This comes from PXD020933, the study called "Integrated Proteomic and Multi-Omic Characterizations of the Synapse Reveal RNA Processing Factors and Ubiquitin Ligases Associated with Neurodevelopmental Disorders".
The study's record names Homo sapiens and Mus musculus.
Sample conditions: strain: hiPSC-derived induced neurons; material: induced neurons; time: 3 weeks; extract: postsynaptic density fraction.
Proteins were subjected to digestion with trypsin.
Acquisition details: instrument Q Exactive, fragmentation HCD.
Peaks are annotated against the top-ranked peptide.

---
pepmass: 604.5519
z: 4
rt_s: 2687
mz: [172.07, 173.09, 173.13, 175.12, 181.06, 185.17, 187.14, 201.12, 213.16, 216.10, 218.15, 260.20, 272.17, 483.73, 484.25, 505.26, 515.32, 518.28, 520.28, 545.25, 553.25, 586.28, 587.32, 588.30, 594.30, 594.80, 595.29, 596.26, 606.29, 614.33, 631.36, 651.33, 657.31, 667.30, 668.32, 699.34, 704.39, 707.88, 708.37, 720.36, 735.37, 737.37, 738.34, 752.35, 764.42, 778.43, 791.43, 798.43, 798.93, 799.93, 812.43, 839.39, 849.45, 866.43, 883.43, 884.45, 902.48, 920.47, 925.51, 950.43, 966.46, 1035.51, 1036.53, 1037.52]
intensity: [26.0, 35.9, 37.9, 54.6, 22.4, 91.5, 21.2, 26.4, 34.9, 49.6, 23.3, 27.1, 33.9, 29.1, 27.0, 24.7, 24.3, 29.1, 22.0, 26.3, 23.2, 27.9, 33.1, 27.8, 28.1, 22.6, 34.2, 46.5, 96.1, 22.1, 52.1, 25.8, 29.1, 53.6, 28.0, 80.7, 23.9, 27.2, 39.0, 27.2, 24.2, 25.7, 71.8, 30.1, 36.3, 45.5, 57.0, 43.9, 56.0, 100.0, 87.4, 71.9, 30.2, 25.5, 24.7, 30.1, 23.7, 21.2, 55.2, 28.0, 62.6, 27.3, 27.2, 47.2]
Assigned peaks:
m/z 201.12: y2-NH3
m/z 218.15: y2
m/z 484.25: y4
m/z 545.25: b10++
m/z 594.30: y5-H2O
m/z 595.29: y5-NH3
m/z 699.34: y6
m/z 791.43: y14++
m/z 812.43: y7
m/z 883.43: b8-CH4SO
m/z 925.51: y8
m/z 966.46: b17++
Top candidate: M(ox)NASERELAAC(cam)QLLISQHEAK
How sure: probable
Other candidates: none in contention
Molecular formula: C99H167N31O35S2
Mass error: +4.2 ppm
Intensity explained: 22%
Bond coverage: 7 of 20